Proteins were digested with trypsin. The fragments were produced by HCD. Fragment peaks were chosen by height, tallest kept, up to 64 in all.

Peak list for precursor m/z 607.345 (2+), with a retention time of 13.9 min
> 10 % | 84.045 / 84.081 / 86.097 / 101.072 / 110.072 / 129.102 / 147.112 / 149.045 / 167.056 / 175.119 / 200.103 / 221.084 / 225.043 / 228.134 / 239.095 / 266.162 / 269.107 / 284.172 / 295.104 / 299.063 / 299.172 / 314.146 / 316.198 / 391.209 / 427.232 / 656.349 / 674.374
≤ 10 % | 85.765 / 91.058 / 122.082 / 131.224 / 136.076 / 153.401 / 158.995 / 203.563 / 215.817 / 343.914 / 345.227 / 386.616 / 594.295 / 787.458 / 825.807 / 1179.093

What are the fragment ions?
147.112 [y1], 284.172 [y2], 674.374 [y6], 787.458 [y7], 228.134 [b2], 299.172 [b3], 427.232 [b4], 129.102 [y1-H2O], 266.162 [y2-H2O], 314.146 [int. NAQ], 391.209 [int. PGHV], 84.045 [Q-NH3 immonium], 84.081 [K-NH3 immonium], 86.097 [L/I immonium], 101.072 [Q immonium], 110.072 [H immonium]

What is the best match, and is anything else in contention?
1. INAQIPGHVHK - 99%